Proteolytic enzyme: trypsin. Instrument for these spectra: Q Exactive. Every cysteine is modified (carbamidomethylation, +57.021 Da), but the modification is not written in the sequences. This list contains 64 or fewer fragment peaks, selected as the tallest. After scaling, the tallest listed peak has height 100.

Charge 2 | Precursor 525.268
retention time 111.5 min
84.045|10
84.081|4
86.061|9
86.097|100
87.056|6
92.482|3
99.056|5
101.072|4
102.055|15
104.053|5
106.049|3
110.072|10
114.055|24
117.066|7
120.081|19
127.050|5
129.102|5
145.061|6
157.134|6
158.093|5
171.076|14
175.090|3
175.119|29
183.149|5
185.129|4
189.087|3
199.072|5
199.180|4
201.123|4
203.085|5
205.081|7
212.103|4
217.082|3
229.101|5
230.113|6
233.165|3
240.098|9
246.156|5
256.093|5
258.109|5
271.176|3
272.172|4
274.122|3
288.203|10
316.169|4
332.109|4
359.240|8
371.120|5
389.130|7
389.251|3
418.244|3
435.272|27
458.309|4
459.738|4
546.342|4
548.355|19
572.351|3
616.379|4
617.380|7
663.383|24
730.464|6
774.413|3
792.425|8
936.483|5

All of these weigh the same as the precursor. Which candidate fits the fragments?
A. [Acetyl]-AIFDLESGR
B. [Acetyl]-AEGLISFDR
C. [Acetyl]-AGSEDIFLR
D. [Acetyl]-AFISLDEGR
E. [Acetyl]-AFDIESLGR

C
Matched ions (b and y): 3 for A, 3 for B, 10 for C, 3 for D and 3 for E.

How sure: 99%
Identified fragments: 84.05 is immonium E-H2O; 86.06 is a1; 86.10 is immonium L/I; 102.06 is immonium E; 114.06 is b1; 117.07 is int. GS-CO; 120.08 is immonium F; 127.05 is int. GS-H2O; 145.06 is int. GS; 158.09 is y1-NH3; 171.08 is b2; 175.12 is y1; 189.09 is int. SE-CO; 199.07 is int. SE-H2O; 217.08 is int. SE; 230.11 is a3; 240.10 is b3-H2O; 258.11 is b3; 271.18 is y2-NH3; 288.20 is y2; 332.11 is int. SED; 389.13 is int. GSED; 418.24 is y3-NH3; 435.27 is y3; 459.74 is y8-H2O++; 548.36 is y4; 663.38 is y5; 774.41 is y6-H2O; 792.43 is y6; 936.48 is y8